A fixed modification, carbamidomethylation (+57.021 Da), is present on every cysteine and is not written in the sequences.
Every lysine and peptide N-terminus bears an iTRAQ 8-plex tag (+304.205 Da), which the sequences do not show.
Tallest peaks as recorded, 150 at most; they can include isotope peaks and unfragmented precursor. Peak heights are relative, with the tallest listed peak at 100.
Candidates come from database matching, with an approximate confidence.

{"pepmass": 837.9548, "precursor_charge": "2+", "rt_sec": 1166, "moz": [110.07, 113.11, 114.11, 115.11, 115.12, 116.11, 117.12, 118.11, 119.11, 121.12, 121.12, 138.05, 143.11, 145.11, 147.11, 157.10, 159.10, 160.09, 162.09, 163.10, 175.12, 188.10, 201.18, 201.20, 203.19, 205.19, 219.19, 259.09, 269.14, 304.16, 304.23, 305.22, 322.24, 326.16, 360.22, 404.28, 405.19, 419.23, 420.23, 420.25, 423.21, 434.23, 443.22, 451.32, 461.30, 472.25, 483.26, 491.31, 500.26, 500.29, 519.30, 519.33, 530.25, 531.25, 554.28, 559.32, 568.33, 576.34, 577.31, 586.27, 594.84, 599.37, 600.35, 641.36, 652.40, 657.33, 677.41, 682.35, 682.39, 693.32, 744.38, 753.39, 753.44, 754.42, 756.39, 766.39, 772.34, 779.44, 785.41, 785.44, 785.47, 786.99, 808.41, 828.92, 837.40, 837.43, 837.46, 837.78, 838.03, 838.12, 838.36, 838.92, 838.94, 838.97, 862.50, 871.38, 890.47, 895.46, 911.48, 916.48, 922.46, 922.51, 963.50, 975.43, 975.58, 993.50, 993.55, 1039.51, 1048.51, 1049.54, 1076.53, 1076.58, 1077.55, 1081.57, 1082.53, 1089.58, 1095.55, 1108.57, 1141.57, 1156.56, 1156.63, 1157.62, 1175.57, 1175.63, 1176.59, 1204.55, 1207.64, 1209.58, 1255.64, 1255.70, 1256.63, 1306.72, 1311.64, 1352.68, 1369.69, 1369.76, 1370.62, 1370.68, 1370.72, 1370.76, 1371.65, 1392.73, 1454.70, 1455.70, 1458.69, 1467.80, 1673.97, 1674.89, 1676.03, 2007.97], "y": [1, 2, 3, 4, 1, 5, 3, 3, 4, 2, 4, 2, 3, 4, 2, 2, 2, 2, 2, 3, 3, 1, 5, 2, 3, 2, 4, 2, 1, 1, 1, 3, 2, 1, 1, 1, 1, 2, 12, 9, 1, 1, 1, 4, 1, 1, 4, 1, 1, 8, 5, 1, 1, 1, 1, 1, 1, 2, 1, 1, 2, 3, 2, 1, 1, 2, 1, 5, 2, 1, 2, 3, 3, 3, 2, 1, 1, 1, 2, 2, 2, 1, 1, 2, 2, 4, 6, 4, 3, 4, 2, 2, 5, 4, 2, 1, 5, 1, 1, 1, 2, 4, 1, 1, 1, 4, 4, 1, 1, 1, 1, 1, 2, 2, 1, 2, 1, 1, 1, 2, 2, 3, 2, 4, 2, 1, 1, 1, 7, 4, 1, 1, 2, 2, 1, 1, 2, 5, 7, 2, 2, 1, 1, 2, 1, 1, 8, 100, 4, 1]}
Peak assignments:
175.12 y1
304.16 y2
500.29 y4
785.44 y6
922.51 y7
993.55 y8
1255.64 y10
519.30 b2
682.39 b3
890.47 b5
1076.58 b6
1175.63 b7
483.26 y4-NH3
1157.62 b7-H2O
491.31 a2
110.07 H immonium
159.10 W immonium
305.22 whole tag
113.11 reporter
114.11 reporter
115.11 reporter
115.12 reporter
116.11 reporter
117.12 reporter
118.11 reporter
119.11 reporter
121.12 reporter
Call: DVYAHWVPVER - fairly confident
Modifications: only the fixed ones
Elemental formula: C71[13C]7H115N20[15N]O20
Calculated mass: 1673.8832 Da
Share of listed intensity explained: 20%
Bonds covered: 9 of 10
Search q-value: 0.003
Source protein: UDP-glucose 6-dehydrogenase (Ahy_A05g024206, A0A445D5C7)
Protein's organism: Arachis hypogaea

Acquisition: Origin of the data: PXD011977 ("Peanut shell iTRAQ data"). The sample was prepared from Arachis hypogaea. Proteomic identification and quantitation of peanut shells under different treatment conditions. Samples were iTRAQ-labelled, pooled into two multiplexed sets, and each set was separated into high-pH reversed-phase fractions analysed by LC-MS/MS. Recorded for this sample: run type: fraction series; material: shell; extract: high-pH reversed-phase peptide fraction; itraq channels: mixed treatment conditions. Enzyme used for proteolysis: trypsin. Data were collected on TripleTOF 5600.